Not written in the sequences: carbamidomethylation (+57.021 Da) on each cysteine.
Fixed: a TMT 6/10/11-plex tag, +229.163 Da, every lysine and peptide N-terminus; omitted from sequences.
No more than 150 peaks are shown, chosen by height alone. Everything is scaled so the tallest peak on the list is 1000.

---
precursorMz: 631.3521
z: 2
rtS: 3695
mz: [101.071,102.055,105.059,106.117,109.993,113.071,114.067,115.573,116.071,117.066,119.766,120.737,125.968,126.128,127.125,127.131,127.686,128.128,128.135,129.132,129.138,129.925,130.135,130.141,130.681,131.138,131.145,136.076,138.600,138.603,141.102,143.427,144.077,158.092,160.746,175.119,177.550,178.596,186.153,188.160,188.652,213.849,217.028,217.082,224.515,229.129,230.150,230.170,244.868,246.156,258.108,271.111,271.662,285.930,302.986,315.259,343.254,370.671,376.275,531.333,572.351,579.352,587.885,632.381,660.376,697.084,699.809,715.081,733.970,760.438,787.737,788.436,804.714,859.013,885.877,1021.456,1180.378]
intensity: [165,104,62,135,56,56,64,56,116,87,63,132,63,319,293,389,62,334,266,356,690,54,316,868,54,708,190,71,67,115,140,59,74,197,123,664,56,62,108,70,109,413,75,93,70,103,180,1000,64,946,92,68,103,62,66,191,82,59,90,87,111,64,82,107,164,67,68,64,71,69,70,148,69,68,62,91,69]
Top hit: LTSEQIDAR, confident
Mods: only the fixed ones
Precursor error: +1.6 ppm
Intensity explained: 66%
Bond coverage: 6 of 8
Protein: Cullin-5 (Cul5, Q9VAQ0)
Residues: 502-510
Neutral mass: 1260.690 Da
Order not shown by the fragments: T2-S3, I6-D7
Assigned peaks:
101.07  Imm-Q
102.06  Imm-E
126.13  reporter ion
127.13  reporter ion
127.13  reporter ion
128.13  reporter ion
128.14  reporter ion
129.13  reporter ion
129.14  reporter ion
130.14  reporter ion
130.14  reporter ion
131.14  reporter ion
131.15  reporter ion
158.09  y_1-17
175.12  y_1
229.13  y_2-17
230.17  cleaved tag
246.16  y_2
315.26  a_1
343.25  b_1
531.33  b_3
632.38  a_4
660.38  b_4
760.44  a_5
788.44  b_5

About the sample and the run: The sample material stems from Drosophila melanogaster. Conditions of this sample: material: whole embryos; time: 3-5 h after egg laying (post-MZT); extract: iPOND streptavidin pull-down of EdU-labelled nascent chromatin; multiplexed conditions: EdU pulse and thymidine chase replicates. Proteins were proteolysed with trypsin. Precursors were fragmented using HCD.